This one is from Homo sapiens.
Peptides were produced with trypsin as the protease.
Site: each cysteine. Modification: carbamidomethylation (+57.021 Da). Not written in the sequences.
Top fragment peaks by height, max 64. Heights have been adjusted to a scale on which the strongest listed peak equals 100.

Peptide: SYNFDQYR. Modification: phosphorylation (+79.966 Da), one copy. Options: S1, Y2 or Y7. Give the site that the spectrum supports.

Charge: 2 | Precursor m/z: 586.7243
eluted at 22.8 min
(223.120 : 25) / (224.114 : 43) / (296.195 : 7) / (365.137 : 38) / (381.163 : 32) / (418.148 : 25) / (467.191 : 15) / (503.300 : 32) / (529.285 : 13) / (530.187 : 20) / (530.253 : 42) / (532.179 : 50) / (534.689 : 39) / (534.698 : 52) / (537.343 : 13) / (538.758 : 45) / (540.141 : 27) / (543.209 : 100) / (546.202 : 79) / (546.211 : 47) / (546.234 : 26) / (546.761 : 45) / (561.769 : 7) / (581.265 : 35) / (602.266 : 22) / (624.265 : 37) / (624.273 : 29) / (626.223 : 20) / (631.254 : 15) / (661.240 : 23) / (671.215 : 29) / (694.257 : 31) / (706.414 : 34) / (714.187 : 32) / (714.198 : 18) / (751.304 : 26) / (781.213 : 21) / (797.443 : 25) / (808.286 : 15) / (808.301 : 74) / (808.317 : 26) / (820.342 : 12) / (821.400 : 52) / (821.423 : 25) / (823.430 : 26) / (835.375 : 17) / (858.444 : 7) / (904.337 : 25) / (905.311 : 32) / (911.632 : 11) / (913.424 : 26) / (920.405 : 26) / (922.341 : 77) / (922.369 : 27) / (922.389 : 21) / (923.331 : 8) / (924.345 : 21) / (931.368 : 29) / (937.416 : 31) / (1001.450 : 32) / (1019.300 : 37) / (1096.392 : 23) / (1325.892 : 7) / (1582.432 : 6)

The site turns out to be Y7: SYNFDQY[Phospho]R. Checked against y3 at 546.211, y5 at 808.301 and y6 at 922.341: Y7 fits, no fit for Y2. The observation of y7²⁺ at 543.209, y5 at 808.301 and y6 at 922.341 is consistent with Y7 and inconsistent with S1.

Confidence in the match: very high, 99%
Fragment ions:
- 543.209: y7²⁺
- 922.341: y6
- 808.301: y5
- 534.698: y7-NH3²⁺
- 546.211: y3
- 905.311: y6-NH3
- 418.148: y2
- 904.337: y6-H2O
- 661.240: y4